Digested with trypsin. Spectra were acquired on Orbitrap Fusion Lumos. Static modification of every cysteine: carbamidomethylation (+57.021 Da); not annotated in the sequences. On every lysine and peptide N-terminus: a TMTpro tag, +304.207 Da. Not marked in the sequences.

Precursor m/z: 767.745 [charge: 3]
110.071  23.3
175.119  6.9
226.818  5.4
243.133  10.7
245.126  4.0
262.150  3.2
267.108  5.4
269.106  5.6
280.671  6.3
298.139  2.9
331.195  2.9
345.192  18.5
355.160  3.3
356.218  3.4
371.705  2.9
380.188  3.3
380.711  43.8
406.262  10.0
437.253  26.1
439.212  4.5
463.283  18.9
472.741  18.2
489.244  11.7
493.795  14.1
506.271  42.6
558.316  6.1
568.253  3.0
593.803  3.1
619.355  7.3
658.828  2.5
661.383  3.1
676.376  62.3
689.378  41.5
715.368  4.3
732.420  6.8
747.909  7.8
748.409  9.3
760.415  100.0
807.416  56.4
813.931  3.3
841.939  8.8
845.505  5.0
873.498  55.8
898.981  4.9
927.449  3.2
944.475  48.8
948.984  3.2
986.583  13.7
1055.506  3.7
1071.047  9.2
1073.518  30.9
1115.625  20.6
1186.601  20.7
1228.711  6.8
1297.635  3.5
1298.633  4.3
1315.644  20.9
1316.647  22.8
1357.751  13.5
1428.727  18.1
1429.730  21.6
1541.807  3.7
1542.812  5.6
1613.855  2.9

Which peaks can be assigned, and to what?
175.12 y1, 262.15 y2, 506.27 y4, 619.36 y5, 676.38 y6, 807.42 y7, 944.48 y8, 472.74 y8++, 1073.52 y9, 1186.60 y10, 593.80 y10++, 1315.64 y11, 1428.73 y12, 1541.81 y13, 406.26 b1, 463.28 b2, 689.38 b4, 760.42 b5, 873.50 b6, 986.58 b7, 1115.63 b8, 1228.71 b9, 1357.75 b10, 747.91 b11++, 841.94 b13++, 245.13 y2-NH3, 489.24 y4-NH3, 927.45 y8-NH3, 1055.51 y9-H2O, 1297.64 y11-H2O, 661.38 a4, 732.42 a5, 845.51 a6, 243.13 int. LE, 267.11 int. EH, 269.11 int. HM, 298.14 int. PEA, 355.16 int. GPEA, 356.22 int. ILE, 439.21 int. HMGL, 110.07 immonium H, 748.41 b11++ iso1, 1298.63 y11-H2O iso1, 1316.65 y11 iso1, 1429.73 y12 iso1, 1542.81 y13 iso1

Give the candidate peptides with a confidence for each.
TGPEAILELEHMGLPFSR
Match probability: 99%

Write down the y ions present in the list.
y1, y2, y4, y5, y6, y7, y8, y9, y10, y11, y12 and y13.